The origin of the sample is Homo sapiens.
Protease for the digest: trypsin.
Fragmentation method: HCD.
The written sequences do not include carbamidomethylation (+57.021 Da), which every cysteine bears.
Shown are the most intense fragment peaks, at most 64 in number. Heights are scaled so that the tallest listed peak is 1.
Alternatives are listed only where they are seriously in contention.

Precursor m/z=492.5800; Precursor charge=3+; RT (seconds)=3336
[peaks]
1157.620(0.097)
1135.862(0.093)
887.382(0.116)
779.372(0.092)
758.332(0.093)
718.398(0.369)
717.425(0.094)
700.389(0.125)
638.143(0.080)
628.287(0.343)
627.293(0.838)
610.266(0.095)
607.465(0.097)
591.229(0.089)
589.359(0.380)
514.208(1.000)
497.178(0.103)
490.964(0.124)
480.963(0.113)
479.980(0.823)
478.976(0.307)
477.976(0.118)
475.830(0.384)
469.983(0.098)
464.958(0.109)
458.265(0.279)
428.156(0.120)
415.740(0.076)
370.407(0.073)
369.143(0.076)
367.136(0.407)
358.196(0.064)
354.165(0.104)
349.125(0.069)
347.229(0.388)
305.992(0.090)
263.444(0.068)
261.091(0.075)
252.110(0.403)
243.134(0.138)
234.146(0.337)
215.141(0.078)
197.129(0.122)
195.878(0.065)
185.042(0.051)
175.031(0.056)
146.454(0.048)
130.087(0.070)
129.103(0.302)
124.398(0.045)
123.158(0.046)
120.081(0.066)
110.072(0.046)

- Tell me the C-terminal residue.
  K (lysine).

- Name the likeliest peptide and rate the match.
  {"NHDFLMEIQ(+0.98)LSK": "99%"}

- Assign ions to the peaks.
  - 234.146: y2
- 347.229: y3
- 589.359: y5
- 718.398: y6
- 252.110: b2
- 367.136: b3
- 514.208: b4
- 627.293: b5
- 758.332: b6
- 887.382: b7
- 129.103: y1-H2O
- 130.087: y1-NH3
- 458.265: y4-H2O
- 700.389: y6-H2O
- 349.125: b3-H2O
- 497.178: b4-NH3
- 610.266: b5-NH3
- 215.141: int. EI-CO
- 243.134: int. EI
- 261.091: int. ME
- 110.072: imm(H)
- 120.081: imm(F)

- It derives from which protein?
  Autophagy-related protein 2 homolog B (ATG2B, Q96BY7), residues 1603 to 1614.

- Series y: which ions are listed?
  y2, y3, y5 and y6.